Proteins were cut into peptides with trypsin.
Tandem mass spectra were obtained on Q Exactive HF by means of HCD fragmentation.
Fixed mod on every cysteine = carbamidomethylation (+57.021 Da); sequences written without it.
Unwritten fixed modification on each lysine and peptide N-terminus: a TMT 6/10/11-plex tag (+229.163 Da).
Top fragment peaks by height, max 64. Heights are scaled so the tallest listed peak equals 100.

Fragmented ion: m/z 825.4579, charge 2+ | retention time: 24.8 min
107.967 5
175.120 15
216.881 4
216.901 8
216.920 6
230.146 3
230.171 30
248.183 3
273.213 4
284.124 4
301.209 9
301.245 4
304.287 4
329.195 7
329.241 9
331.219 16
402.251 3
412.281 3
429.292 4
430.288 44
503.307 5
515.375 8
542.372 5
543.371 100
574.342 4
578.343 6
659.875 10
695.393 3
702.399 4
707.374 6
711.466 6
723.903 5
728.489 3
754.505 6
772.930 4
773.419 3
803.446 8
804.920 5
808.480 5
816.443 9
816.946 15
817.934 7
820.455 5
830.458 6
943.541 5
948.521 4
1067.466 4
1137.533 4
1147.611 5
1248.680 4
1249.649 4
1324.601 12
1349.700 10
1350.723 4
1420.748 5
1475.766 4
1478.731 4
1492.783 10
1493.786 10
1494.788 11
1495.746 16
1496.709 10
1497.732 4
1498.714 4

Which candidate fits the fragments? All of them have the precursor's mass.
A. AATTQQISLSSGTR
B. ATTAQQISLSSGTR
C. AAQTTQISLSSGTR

B, peptide ATTAQQISLSSGTR. The number of matched b and y ions is 11 for A, 14 for B and 10 for C.

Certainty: 0.99
Assigned peaks: 175.12 = y1+, 707.37 = y7+, 820.46 = y8+, 948.52 = y9+, 1147.61 = y11+, 1349.70 = y13+, 301.21 = b1+, 402.25 = b2+, 503.31 = b3+, 574.34 = b4+, 702.40 = b5+, 830.46 = b6+, 943.54 = b7+, 1475.77 = b13+, 273.21 = a1+, 816.44 = precursor-H2O++, 816.95 = precursor-NH3++, 230.17 = whole tag